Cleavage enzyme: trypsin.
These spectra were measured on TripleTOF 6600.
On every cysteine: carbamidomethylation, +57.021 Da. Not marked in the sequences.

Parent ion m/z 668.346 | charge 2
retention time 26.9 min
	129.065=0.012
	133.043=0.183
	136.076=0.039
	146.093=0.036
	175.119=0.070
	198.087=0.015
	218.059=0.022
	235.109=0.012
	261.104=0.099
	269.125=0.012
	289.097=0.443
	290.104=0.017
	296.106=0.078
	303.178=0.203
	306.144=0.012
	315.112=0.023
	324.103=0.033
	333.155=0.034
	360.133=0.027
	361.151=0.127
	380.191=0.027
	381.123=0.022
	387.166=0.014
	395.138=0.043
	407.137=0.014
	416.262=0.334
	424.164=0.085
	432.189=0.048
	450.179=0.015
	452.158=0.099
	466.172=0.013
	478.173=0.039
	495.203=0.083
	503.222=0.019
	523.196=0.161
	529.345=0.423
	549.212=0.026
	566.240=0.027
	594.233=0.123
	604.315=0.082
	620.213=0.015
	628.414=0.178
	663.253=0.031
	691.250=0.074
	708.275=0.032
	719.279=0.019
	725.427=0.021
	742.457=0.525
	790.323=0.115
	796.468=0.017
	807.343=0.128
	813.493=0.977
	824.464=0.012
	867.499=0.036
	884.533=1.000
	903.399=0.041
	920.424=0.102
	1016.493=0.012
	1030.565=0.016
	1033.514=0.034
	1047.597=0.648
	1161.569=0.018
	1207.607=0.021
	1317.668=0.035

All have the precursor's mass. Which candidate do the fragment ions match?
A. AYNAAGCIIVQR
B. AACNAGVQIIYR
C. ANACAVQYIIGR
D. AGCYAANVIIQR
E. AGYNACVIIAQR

D = AGCYAANVIIQR. How many b and y ions match? 7 for A, 2 for B, 2 for C, 20 for D and 7 for E.

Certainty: 0.99
Fragment ions:
129.065: b2
133.043: imm C(cam)
136.076: imm Y
175.119: y1
218.059: int(GC)
235.109: int(YA)
261.104: a3
289.097: b3
296.106: int(CY-28)
303.178: y2
306.144: int(YAA)
324.103: int(CY)
381.123: int(GCY)
395.138: int(CYA)
416.262: y3
424.164: a4
452.158: b4
466.172: int(CYAA)
495.203: a5
523.196: b5
529.345: y4
566.240: a6
594.233: b6
604.315: y10^2
628.414: y5
691.250: b7-17
708.275: b7
725.427: y6-17
742.457: y6
790.323: b8-17
796.468: y7-17
807.343: b8
813.493: y7
867.499: y8-17
884.533: y8
903.399: b9-17
920.424: b9
1016.493: b10-17
1030.565: y9-17
1033.514: b10
1047.597: y9
1161.569: b11